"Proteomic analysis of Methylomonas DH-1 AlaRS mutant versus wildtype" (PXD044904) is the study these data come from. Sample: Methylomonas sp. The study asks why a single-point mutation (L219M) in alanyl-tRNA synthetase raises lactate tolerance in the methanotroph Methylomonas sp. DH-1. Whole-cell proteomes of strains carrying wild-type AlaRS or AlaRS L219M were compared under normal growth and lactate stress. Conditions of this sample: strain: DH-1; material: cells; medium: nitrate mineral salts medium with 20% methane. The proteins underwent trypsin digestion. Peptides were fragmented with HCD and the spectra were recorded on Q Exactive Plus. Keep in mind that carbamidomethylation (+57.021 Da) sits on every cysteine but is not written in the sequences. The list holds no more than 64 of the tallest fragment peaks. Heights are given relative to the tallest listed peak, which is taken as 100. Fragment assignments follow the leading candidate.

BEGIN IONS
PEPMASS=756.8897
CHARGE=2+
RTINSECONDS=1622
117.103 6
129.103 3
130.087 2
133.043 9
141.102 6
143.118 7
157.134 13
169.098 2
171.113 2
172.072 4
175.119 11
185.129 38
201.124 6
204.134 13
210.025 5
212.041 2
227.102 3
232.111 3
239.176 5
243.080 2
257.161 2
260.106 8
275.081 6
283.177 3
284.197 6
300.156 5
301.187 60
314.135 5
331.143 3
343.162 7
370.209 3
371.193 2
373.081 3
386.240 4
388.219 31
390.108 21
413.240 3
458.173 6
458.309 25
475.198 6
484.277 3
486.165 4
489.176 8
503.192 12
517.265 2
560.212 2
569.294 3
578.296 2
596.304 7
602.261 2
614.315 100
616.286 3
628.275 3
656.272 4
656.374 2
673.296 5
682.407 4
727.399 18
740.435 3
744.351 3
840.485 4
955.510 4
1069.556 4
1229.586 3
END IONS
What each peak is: no ion series assigned
Proposed peptides: no confident match
Measured neutral mass: 1511.765 Da